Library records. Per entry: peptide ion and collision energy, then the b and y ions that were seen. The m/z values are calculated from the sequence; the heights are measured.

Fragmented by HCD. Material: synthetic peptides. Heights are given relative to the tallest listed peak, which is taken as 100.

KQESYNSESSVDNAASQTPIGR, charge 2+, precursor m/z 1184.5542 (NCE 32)
[175.12,20] (y1)
[232.14,23] (y2)
[386.20,18] (b3)
[442.28,100] (y4)
[473.24,15] (b4)
[543.32,22] (y5)
[636.30,21] (b5)
[750.34,21] (b6)
[758.42,39] (y7)
[829.45,27] (y8)
[966.42,19] (b8)
[1014.53,43] (y10)
[1129.56,45] (y11)
[1402.69,38] (y14)
[1610.69,16] (b15)

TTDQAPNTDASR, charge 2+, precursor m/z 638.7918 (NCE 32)
[203.10,11] (b2)
[262.15,1] (y2)
[318.13,4] (b3)
[332.16,1] (y6²⁺)
[333.19,7] (y3)
[380.68,7] (y7²⁺)
[446.19,6] (b4)
[448.22,2] (y4)
[480.23,1] (y9²⁺)
[517.23,8] (b5)
[537.74,1] (y10²⁺)
[549.26,3] (y5)
[588.27,1] (y11²⁺)
[614.28,1] (b6)
[663.31,3] (y6)
[760.36,100] (y7)
[829.37,1] (b8)
[831.40,25] (y8)
[944.40,1] (b9)
[959.45,6] (y9)
[1074.48,12] (y10)
[1175.53,1] (y11)

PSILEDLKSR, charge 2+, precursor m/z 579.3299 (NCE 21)
[175.12,13] (y1)
[185.09,51] (b2)
[262.15,33] (y2)
[298.18,83] (b3)
[390.25,22] (y3)
[411.26,47] (b4)
[430.75,5] (y7²⁺)
[487.29,94] (y8²⁺)
[503.33,49] (y4)
[530.80,84] (y9²⁺)
[540.30,31] (b5)
[618.36,61] (y5)
[655.33,34] (b6)
[747.40,100] (y6)
[768.41,5] (b7)
[860.48,94] (y7)
[896.51,11] (b8)
[973.57,38] (y8)
[1060.60,23] (y9)

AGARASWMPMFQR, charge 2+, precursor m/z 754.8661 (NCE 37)
[129.07,16] (b2)
[175.12,76] (y1)
[200.10,6] (b3)
[303.18,9] (y2)
[356.20,33] (b4)
[416.20,27] (b8²⁺)
[427.24,6] (b5)
[450.25,13] (y3)
[464.73,8] (b9²⁺)
[514.27,7] (b6)
[655.32,10] (y10²⁺)
[678.34,96] (y5)
[690.84,9] (y11²⁺)
[700.35,36] (b7)
[719.35,4] (y12²⁺)
[809.38,51] (y6)
[831.39,100] (b8)
[995.46,39] (y7)
[1059.49,33] (b10)
[1082.49,63] (y8)
[1153.53,76] (y9)
[1206.55,12] (b11)
[1334.61,8] (b12)